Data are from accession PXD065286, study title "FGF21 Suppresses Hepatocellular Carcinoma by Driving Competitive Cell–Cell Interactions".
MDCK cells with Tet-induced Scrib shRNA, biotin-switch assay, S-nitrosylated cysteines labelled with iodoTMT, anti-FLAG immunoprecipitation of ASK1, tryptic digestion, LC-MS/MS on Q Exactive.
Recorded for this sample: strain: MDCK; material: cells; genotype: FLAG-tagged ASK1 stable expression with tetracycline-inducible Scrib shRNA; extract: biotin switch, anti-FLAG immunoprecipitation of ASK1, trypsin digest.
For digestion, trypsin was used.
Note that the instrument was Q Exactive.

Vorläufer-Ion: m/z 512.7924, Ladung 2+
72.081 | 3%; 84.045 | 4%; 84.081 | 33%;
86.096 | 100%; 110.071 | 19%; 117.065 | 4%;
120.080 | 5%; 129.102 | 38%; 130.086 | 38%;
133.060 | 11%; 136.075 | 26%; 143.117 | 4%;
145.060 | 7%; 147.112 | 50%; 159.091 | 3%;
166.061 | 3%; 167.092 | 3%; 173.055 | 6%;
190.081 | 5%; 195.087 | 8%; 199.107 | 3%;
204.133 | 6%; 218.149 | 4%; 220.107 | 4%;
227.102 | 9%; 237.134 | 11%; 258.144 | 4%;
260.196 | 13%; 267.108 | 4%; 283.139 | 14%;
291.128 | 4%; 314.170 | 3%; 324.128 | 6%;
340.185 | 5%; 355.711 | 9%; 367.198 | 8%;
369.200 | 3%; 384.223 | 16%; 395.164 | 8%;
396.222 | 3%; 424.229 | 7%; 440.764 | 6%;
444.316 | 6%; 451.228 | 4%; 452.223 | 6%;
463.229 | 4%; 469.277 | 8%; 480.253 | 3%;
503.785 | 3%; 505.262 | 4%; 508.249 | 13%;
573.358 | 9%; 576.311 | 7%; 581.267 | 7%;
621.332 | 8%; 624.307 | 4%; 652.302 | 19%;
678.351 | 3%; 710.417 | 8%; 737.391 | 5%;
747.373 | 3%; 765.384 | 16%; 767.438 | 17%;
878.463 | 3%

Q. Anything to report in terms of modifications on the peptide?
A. Nope.

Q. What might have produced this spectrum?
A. SGLGHEALLK
Probability: 0.99

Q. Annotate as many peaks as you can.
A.
  84.045 E-H2O immonium
  84.081 K-NH3 immonium
  86.096 L/I immonium
  110.071 H immonium
  117.065 a(2)
  129.102 y(1)-H2O
  130.086 y(1)-NH3
  145.060 b(2)
  147.112 y(1)
  167.092 internal-GH-CO
  195.087 internal-GH
  258.144 b(3)
  260.196 y(2)
  267.108 internal-HE
  314.170 internal-EAL
  324.128 internal-GHE
  355.711 y(6)(2+)
  384.223 y(7)(2+)
  395.164 internal-GHEA
  424.229 a(5)
  440.764 y(8)(2+)
  444.316 y(4)
  451.228 internal-HEAL
  452.223 b(5)
  469.277 y(9)(2+)
  503.785 parent-H2O(2+)
  573.358 y(5)
  581.267 b(6)
  624.307 a(7)
  652.302 b(7)
  710.417 y(6)
  737.391 a(8)
  747.373 b(8)-H2O
  765.384 b(8)
  767.438 y(7)
  878.463 b(9)

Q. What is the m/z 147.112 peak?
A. Ion: y(1). m/z: 147.112. Corresponds to the last residue (K), charge 1+.

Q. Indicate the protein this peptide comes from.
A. G patch domain-containing protein 11 (GPATCH11, A0A8P0TKG0), residues 112 to 121 (shared; other genes: 3).

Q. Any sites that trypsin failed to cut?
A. Missed sites: 0.